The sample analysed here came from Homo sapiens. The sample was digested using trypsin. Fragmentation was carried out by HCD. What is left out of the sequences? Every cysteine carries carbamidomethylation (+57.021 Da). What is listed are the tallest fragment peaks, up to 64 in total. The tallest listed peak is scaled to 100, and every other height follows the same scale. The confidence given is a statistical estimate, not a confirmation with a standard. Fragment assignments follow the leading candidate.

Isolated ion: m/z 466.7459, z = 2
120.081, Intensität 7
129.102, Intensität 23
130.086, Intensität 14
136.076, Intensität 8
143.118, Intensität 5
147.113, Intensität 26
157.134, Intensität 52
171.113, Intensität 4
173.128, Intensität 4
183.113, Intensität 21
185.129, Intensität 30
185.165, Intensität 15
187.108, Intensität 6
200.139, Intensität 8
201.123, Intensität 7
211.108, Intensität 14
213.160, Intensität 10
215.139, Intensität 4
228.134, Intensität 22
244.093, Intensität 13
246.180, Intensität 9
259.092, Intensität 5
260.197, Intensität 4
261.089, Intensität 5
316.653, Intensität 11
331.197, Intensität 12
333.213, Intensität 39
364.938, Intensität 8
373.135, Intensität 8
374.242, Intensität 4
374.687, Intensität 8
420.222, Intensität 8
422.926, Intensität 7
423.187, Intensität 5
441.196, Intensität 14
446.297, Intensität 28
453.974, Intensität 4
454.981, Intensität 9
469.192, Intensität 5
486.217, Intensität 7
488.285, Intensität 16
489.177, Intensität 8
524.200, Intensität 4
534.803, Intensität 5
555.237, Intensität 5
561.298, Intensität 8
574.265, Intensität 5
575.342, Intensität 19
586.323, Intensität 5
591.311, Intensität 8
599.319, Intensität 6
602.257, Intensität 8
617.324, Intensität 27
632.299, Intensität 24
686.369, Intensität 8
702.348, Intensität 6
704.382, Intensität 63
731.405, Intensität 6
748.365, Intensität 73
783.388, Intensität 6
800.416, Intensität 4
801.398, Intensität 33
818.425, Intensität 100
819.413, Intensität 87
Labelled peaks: 818.425 y7, 704.382 y6, 333.213 y3, 801.398 y7-NH3, 446.297 y4, 147.113 y1, 129.102 y1-H2O, 228.134 b2, 575.342 y5, 211.108 b2-NH3, 130.086 y1-NH3, 246.180 y2, 373.135 NEE internal, 200.139 a2, 686.369 y6-H2O, 486.217 b4, 469.192 b4-NH3, 215.139 y4-NH3^2, 800.416 y7-H2O
Rank 1: INEEISVK isolated at M+1 (probable, 90%)
Monoisotopic mass: 930.5022 Da | Matched intensity: 42% | Bonds covered: 7 of 7 | Protein: Heterogeneous nuclear ribonucleoprotein U-like protein 1 (HNRNPUL1, Q9BUJ2)